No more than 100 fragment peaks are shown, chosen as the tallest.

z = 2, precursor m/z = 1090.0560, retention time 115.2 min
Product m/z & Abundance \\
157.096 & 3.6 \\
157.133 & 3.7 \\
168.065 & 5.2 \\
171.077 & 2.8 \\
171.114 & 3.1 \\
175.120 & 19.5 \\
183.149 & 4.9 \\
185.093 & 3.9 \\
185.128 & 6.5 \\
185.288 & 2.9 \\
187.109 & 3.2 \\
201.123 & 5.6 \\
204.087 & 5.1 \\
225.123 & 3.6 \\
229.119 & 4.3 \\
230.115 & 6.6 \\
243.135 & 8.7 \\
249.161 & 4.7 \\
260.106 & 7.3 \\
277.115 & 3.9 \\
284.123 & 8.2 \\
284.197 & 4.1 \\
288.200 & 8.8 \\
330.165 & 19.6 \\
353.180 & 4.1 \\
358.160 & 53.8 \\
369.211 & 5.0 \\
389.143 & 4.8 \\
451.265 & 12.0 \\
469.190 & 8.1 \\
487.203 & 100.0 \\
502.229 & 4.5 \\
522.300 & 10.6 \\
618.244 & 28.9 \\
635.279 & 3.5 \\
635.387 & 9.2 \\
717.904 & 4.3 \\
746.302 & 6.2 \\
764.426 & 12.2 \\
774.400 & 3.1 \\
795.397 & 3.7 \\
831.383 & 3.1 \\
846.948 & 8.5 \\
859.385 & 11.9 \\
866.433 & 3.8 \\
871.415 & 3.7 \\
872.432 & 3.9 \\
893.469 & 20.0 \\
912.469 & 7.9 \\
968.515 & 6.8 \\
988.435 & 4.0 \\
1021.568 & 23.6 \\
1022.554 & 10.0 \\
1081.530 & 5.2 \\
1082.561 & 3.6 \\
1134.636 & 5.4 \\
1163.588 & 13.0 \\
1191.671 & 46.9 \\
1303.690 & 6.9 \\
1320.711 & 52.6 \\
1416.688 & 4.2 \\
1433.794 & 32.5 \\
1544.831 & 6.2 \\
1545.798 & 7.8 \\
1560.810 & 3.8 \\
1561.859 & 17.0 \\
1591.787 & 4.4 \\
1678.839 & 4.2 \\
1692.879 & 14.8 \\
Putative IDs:
#1 [Formyl]-TDLEMQIEGLKEELAYLR - medium, 80%
What each peak is: int. LA-CO (157.133) | int. GL (171.114) | y(1) (175.120) | int. LA (185.128) | int. DL-CO (201.123) | int. LE-H2O (225.123) | int. DL (229.119) | int. LE (243.135) | int. MQ (260.106) | y(2) (288.200) | a(3) (330.165) | b(3) (358.160) | y(3) (451.265) | b(4)-H2O (469.190) | b(4) (487.203) | int. LEMQ (502.229) | y(4) (522.300) | b(5) (618.244) | y(5) (635.387) | b(6) (746.302) | y(6) (764.426) | y(14)^2 (846.948) | b(7) (859.385) | y(7) (893.469) | b(8) (988.435) | y(8) (1021.568) | parent-NH3^2 (1081.530) | y(9) (1134.636) | y(10) (1191.671) | y(11)-NH3 (1303.690) | y(11) (1320.711) | y(12) (1433.794) | y(13)-NH3 (1544.831) | y(13) (1561.859) | y(14) (1692.879)

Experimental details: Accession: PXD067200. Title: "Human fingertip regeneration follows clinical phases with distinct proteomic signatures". The sample under study is from Homo sapiens. Human fingertip amputations were treated with a silicone finger cap with a reservoir from which wound fluid was collected at regular intervals during regeneration. Wound fluid proteomes were profiled by gel-based LC-MS/MS to characterize four clinically defined regeneration phases (coagulation, hypergranulation, proliferation, epithelialization). Each wound fluid sample was separated on a gel and cut into several regions that were measured separately. The sample: material: wound fluid; clinical group: fingertip amputation wound; treatment: silicone finger cap. Digest: trypsin. Instrument = Q Exactive HF.